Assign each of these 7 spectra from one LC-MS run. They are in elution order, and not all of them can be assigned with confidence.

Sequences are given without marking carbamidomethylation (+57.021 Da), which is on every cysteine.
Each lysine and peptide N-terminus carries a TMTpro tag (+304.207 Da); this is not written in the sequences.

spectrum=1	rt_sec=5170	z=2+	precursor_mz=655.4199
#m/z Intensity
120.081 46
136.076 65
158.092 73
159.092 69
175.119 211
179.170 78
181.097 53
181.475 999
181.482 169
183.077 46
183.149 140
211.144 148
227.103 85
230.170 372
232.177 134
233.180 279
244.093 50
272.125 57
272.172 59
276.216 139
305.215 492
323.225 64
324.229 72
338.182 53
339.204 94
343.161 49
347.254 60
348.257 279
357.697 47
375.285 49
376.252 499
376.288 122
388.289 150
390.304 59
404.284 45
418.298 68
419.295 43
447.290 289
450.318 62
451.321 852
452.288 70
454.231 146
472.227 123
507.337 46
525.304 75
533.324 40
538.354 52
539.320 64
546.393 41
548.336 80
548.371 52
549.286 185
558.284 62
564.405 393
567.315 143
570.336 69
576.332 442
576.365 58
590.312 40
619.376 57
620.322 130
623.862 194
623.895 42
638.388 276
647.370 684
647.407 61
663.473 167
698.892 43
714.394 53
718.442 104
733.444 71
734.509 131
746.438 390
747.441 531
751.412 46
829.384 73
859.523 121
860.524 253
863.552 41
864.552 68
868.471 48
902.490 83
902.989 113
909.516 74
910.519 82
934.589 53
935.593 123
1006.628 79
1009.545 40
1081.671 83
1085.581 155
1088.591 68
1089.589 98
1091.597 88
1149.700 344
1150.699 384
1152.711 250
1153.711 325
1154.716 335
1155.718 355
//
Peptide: AAEAVLK
How sure: confident
Lower-ranked matches: -
Mods: only the fixed ones; Intensity explained: 33%; Neutral mass: 1308.825 Da; Stretches of unproven order: none
Peak identities: {"internal AEA": 272.125, "whole tag": 305.215, "a(1)": 348.257, "b(1)": 376.252, "a(2)": 419.295, "b(2)": 447.290, "y(1)": 451.321, "y(2)-H2O": 546.393, "a(3)": 548.336, "y(2)": 564.405, "b(3)": 576.332, "a(4)": 619.376, "b(4)": 647.370, "y(3)": 663.473, "a(5)": 718.442, "y(4)": 734.509, "b(5)": 746.438, "b(6)": 859.523, "y(5)": 863.552, "y(6)": 934.589}

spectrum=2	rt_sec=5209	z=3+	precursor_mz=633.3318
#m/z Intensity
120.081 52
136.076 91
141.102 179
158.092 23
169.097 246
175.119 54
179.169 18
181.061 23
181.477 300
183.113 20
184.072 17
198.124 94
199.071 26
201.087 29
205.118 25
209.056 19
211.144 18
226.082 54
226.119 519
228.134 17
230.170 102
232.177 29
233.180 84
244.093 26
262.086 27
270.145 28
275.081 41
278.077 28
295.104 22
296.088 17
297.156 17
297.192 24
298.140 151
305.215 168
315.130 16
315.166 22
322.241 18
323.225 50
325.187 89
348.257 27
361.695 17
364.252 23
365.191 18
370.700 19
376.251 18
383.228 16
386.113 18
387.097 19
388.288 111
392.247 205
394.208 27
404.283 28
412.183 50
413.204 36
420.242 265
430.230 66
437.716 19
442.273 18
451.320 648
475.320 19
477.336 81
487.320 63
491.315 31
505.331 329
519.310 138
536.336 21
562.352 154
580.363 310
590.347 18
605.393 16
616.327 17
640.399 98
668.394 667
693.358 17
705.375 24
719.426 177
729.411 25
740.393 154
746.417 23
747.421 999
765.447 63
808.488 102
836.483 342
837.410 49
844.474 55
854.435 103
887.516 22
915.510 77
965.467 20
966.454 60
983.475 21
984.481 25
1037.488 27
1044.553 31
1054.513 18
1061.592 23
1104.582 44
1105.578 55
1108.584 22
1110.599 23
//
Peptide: DVDLPAENCEK
How sure: confident
Lower-ranked matches: -
Mods: only the fixed ones; Intensity explained: 45%; Neutral mass: 1896.974 Da; Stretches of unproven order: D3-L4
Peak identities: {"internal PAE": 298.140, "whole tag": 305.215, "internal AEN": 315.130, "y(3)-H2O 2+": 361.695, "y(3) 2+": 370.700, "a(1)": 392.247, "internal PAEN": 412.183, "b(1)": 420.242, "y(1)": 451.320, "a(2)": 491.315, "b(2)": 519.310, "y(2)-H2O": 562.352, "y(2)": 580.363, "b(3)-H2O": 616.327, "a(4)": 719.426, "b(4)-H2O": 729.411, "y(3)": 740.393, "b(4)": 747.421, "y(4)-NH3": 837.410, "b(5)": 844.474, "y(4)": 854.435, "a(6)": 887.516, "b(6)": 915.510, "y(5)-H2O": 965.467, "y(5)-NH3": 966.454, "y(5)": 983.475, "y(5) iso1": 984.481, "y(6)-NH3": 1037.488, "b(7)": 1044.553, "y(6)": 1054.513}

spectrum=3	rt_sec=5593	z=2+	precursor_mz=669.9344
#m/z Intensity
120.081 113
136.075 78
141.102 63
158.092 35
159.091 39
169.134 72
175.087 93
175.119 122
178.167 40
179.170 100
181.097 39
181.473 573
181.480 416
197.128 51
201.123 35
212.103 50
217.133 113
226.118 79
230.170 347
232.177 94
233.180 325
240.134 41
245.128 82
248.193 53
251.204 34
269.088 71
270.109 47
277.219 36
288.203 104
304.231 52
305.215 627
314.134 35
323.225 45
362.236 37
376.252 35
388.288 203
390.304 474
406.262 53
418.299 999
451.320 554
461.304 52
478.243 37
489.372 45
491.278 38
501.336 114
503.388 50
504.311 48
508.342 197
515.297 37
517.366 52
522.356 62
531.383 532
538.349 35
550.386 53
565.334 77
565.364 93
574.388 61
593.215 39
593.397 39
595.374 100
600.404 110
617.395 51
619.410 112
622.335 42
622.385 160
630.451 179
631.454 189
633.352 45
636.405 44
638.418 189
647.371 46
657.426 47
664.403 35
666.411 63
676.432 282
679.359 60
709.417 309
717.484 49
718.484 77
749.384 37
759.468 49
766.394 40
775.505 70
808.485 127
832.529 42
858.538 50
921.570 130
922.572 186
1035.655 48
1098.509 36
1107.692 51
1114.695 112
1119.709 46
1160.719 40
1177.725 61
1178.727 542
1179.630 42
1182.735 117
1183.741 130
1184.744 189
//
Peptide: ILVSGGGK
How sure: possible
Lower-ranked matches: LLVSGGGK, possible
I/L variants: identical fragment masses.
Neutral mass: 1337.854 Da
Peak identities for the leading candidate: {"whole tag": 305.215, "a(1)": 390.304, "b(1)": 418.299, "y(1)": 451.320, "a(2)": 503.388, "y(2)": 508.342, "b(2)": 531.383, "y(3)": 565.364, "y(4)": 622.385, "b(3)": 630.451, "y(5)": 709.417, "b(4)": 717.484, "y(6)": 808.485, "y(7)": 921.570}

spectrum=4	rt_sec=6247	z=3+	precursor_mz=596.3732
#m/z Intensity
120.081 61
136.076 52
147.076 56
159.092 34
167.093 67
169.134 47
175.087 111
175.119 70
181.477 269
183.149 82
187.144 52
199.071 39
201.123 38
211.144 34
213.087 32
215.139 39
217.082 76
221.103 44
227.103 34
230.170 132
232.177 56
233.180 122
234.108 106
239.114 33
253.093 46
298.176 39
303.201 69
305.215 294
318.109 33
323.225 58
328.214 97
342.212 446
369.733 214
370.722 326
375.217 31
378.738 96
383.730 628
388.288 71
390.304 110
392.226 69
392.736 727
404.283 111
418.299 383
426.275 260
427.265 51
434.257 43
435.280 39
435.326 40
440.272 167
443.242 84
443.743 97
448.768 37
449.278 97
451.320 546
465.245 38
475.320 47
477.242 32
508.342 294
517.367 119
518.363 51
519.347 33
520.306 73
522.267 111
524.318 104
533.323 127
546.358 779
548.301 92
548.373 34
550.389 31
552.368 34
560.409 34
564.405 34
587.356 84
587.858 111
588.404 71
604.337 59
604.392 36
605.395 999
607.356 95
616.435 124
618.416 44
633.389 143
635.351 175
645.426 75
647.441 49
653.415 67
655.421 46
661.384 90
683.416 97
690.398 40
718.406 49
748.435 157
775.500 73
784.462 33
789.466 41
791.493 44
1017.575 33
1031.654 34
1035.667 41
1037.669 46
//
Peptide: LQHTLVSVPGK
How sure: confident
Lower-ranked matches: -
Mods: only the fixed ones; Intensity explained: 51%; Neutral mass: 1786.098 Da; Stretches of unproven order: S7-V8
Peak identities: {"internal TL-CO": 187.144, "internal TL": 215.139, "internal HT-H2O": 221.103, "internal HT": 239.114, "y(3) 2+": 303.201, "whole tag": 305.215, "b(3) 2+": 342.212, "b(4)-H2O 2+": 383.730, "a(1)": 390.304, "b(4) 2+": 392.736, "b(1)": 418.299, "b(5)-H2O 2+": 440.272, "b(5) 2+": 449.278, "y(1)": 451.320, "y(2)": 508.342, "a(2)": 518.363, "b(7)-H2O 2+": 533.323, "b(2)": 546.358, "y(3)": 605.395, "a(3)": 655.421, "b(3)": 683.416, "b(4)": 784.462, "y(5)": 791.493}

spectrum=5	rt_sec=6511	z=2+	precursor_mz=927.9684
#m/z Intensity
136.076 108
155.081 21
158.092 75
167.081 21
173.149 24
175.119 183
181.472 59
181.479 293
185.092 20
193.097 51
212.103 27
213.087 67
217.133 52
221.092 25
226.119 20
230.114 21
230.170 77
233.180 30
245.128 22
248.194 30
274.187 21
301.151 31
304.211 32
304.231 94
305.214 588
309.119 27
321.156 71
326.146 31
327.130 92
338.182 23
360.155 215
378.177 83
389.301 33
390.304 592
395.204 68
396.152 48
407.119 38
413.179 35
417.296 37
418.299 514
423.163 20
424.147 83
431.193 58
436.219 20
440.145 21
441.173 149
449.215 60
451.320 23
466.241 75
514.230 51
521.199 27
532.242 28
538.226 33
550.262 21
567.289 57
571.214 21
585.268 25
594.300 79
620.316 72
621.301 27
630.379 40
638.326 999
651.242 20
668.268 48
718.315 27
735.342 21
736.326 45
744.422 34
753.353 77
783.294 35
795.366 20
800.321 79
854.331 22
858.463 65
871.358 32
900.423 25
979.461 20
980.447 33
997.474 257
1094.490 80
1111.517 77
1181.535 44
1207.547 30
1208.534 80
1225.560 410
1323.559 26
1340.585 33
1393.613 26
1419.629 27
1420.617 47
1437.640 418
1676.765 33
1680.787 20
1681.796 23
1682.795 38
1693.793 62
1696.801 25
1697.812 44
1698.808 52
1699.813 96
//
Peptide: IPDNNPFDATAGYR
How sure: confident
Lower-ranked matches: -
Mods: only the fixed ones; Intensity explained: 76%; Neutral mass: 1853.922 Da; Stretches of unproven order: none
Peak identities: {"imm Y": 136.076, "y(1)-NH3": 158.092, "y(1)": 175.119, "internal PD-CO": 185.092, "internal GY-CO": 193.097, "internal NP": 212.103, "internal PD": 213.087, "internal PF-CO": 217.133, "internal GY": 221.092, "internal TAG": 230.114, "internal PF": 245.128, "internal ATAG": 301.151, "whole tag": 305.214, "y(2)-NH3": 321.156, "internal NNP": 326.146, "internal PDN": 327.130, "y(2)": 338.182, "internal PFD": 360.155, "y(3)-NH3": 378.177, "a(1)": 390.304, "y(3)": 395.204, "b(1)": 418.299, "internal PFDA": 431.193, "internal PDNN": 441.173, "y(4)-NH3": 449.215, "y(4)": 466.241, "internal PFDAT": 532.242, "internal PDNNP": 538.226, "y(5)-NH3": 550.262, "y(5)": 567.289, "y(6)-H2O": 620.316, "y(6)-NH3": 621.301, "b(3)": 630.379, "y(6)": 638.326, "y(7)-H2O": 735.342, "y(7)-NH3": 736.326, "b(4)": 744.422, "y(7)": 753.353, "b(5)": 858.463, "y(8)": 900.423, "y(9)-H2O": 979.461, "y(9)-NH3": 980.447, "y(9)": 997.474, "y(10)-NH3": 1094.490, "y(10)": 1111.517, "y(11)-H2O": 1207.547, "y(11)-NH3": 1208.534, "y(11)": 1225.560, "y(12)-NH3": 1323.559, "y(12)": 1340.585, "y(13)-H2O": 1419.629, "y(13)-NH3": 1420.617, "y(13)": 1437.640}

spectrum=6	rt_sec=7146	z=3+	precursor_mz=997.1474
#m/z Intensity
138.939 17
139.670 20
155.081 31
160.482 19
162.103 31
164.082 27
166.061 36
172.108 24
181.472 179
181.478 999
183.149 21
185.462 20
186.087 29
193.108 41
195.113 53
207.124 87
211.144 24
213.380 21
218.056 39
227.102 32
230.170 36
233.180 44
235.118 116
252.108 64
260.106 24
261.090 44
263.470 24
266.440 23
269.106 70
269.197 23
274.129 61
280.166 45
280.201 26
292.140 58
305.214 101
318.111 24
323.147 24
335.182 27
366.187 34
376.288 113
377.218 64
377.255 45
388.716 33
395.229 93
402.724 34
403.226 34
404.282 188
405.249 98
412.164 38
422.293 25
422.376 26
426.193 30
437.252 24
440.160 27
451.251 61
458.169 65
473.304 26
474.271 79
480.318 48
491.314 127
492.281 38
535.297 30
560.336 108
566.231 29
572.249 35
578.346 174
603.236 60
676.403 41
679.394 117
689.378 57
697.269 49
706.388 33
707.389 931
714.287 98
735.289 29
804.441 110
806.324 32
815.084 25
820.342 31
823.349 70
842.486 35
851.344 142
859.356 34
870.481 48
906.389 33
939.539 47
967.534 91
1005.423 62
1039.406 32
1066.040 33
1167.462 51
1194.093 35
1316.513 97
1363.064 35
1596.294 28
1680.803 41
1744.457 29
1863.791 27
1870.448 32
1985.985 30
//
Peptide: VSSEPPPLSLAGPHPGMGDAANHMGQM
How sure: probable
Lower-ranked matches: -
Mods: only the fixed ones; Intensity explained: 40%; Neutral mass: 2988.420 Da; Stretches of unproven order: P6-H14, P15-D19, A20-N22, H23-M27
Peak identities: {"y(2)-H2O": 260.106, "y(2)-NH3": 261.090, "internal GPH": 292.140, "whole tag": 305.214, "y(3)-NH3": 318.111, "internal ANH": 323.147, "a(1)": 376.288, "internal PPLS": 395.229, "b(1)": 404.282, "internal PPPL": 405.249, "internal PGMGD": 458.169, "b(2)-H2O": 473.304, "b(2)": 491.314, "internal PPPLS": 492.281, "b(3)-H2O": 560.336, "b(3)": 578.346, "y(5)": 603.236, "a(4)": 679.394, "b(4)-H2O": 689.378, "b(4)": 707.389, "b(5)": 804.441, "y(8)": 859.356, "b(19) 2+": 1066.040, "b(22) 2+": 1194.093, "y(13)": 1316.513}

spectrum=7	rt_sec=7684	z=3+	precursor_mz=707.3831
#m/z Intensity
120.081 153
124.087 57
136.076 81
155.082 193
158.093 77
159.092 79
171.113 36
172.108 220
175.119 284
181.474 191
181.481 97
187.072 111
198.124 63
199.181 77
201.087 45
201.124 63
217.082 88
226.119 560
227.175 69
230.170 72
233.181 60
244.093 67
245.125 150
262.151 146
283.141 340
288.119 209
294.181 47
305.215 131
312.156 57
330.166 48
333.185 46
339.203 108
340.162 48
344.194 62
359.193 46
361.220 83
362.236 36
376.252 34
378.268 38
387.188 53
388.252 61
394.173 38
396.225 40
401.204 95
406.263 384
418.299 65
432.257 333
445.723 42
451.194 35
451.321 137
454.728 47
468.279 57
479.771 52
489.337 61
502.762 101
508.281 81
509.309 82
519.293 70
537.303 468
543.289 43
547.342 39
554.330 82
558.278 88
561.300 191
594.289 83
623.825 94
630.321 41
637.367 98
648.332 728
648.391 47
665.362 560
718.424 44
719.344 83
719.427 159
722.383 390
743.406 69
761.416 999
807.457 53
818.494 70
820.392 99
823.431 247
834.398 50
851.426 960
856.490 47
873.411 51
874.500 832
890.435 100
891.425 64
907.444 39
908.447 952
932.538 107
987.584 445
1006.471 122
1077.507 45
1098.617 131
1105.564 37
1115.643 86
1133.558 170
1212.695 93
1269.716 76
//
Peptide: TMQGEGPQLLLSEAVSR
How sure: confident
Lower-ranked matches: -
Mods: only the fixed ones; Intensity explained: 80%; Neutral mass: 2119.127 Da; Stretches of unproven order: none
Peak identities: {"internal GP": 155.082, "y(1)-NH3": 158.093, "internal AV": 171.113, "y(3)-H2O 2+": 172.108, "y(1)": 175.119, "internal GE": 187.072, "internal PQ-CO": 198.124, "internal LL-CO": 199.181, "internal EA": 201.087, "internal LS": 201.124, "internal SE": 217.082, "internal PQ": 226.119, "internal LL": 227.175, "internal GEG": 244.093, "y(2)-NH3": 245.125, "y(2)": 262.151, "internal GPQ": 283.141, "internal SEA": 288.119, "whole tag": 305.215, "internal LSE-H2O": 312.156, "internal LSE": 330.166, "internal PQL": 339.203, "y(3)-NH3": 344.194, "y(3)": 361.220, "a(1)": 378.268, "internal SEAV": 387.188, "internal GPQL": 396.225, "internal LSEA": 401.204, "b(1)": 406.263, "y(4)": 432.257, "a(2)": 509.309, "b(2)-H2O": 519.293, "b(2)": 537.303, "y(5)-H2O": 543.289, "y(5)": 561.300, "y(6)-H2O": 630.321, "a(3)": 637.367, "y(6)": 648.332, "b(3)": 665.362, "b(4)": 722.383, "y(7)-H2O": 743.406, "y(7)": 761.416, "a(5)": 823.431, "b(5)-NH3": 834.398, "b(5)": 851.426, "y(8)-H2O": 856.490, "y(8)": 874.500, "b(6)-H2O": 890.435, "b(6)-NH3": 891.425, "b(6)": 908.447, "y(9)": 987.584, "y(10)-NH3": 1098.617, "a(8)": 1105.564, "y(10)": 1115.643, "b(8)": 1133.558, "y(11)": 1212.695, "y(12)": 1269.716}

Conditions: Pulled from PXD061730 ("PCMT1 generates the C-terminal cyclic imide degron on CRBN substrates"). Species listed for the study: Homo sapiens and Mus musculus. Conditions of this sample: run type: fraction series; material: hippocampus; tmt channels: wild type and Crbn knockout mice (4 each); fraction: 7. The proteins were cleaved with trypsin. MS/MS on Orbitrap Eclipse, fragmentation by HCD.